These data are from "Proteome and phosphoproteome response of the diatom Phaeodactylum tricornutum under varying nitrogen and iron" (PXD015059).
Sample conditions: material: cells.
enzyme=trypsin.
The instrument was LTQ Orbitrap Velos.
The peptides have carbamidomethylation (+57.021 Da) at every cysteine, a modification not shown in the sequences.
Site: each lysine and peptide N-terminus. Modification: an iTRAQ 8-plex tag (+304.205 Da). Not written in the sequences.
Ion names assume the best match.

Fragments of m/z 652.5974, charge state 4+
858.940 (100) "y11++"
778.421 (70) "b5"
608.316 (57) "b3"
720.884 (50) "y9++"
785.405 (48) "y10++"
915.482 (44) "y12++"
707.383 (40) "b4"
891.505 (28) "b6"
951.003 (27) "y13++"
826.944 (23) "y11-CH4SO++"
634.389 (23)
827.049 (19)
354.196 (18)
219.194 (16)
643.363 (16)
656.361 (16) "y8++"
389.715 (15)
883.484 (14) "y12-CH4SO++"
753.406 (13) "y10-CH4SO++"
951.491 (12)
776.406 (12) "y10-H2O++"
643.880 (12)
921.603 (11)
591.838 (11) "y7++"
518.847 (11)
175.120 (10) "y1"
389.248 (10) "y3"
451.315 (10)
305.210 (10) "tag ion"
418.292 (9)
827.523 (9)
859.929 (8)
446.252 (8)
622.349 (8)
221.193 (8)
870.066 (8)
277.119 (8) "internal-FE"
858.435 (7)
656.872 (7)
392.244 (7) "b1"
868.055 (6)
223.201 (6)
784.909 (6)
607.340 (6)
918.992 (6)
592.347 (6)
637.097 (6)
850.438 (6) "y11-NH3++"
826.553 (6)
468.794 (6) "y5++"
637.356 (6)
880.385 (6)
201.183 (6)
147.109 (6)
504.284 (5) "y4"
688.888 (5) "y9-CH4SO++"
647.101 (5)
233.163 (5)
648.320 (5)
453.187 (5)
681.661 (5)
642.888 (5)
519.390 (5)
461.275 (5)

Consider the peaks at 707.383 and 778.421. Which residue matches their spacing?
A difference of 71.038 is observed; it matches alanine (A), residue mass 71.037.

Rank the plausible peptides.
#1 SSEVALFEEEM(ox)VKDTLR 0.99

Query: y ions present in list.
y1, y3, y4, y5, y7, y8, y9, y10, y11, y12 and y13.

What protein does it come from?
RING-type E3 ubiquitin transferase (hUfd2, B7FZ62), residues 651 to 667.

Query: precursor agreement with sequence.
The calculated value is m/z 652.6003, and the resulting error is -4.5 ppm.